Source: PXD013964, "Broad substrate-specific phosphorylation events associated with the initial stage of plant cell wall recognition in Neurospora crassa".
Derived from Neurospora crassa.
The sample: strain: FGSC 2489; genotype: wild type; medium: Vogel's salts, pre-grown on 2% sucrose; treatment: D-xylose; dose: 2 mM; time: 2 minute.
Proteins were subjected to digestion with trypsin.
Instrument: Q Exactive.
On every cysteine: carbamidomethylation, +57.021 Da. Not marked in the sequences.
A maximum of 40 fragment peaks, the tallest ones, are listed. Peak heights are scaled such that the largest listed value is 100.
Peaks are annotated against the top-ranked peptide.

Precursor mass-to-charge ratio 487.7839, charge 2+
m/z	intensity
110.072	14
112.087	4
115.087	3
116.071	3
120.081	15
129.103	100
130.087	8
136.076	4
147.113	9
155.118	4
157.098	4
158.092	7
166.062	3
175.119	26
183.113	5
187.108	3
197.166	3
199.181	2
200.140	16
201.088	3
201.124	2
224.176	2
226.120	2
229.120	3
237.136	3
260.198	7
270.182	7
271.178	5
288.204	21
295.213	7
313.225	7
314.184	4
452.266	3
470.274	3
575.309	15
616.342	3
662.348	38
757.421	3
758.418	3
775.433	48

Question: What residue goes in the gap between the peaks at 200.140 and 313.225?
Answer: The interval measures 113.085 and matches leucine or isoleucine (L/I), residue mass 113.084.

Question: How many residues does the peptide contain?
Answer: Peptide length = 9 residues.

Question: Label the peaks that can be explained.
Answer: R-NH3 immonium (112.087) | y1-NH3 (158.092) | y1 (175.119) | b2-NH3 (183.113) | b2 (200.140) | internal-AE (201.088) | internal-LS (201.124) | y2-NH3 (271.178) | y2 (288.204) | b3-H2O (295.213) | b3 (313.225) | y8^2+ (452.266) | y4-H2O (470.274) | y6 (662.348) | y7-H2O (757.421) | y7 (775.433)

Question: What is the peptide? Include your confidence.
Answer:
#1 AKLSSAELR (prob. 0.99)

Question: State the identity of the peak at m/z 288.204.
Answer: Ion: y2. m/z: 288.204. Corresponds to the last 2 residues (LR), charge 1+.

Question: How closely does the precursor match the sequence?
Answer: The computed m/z is 487.7851; the error is therefore -2.5 ppm.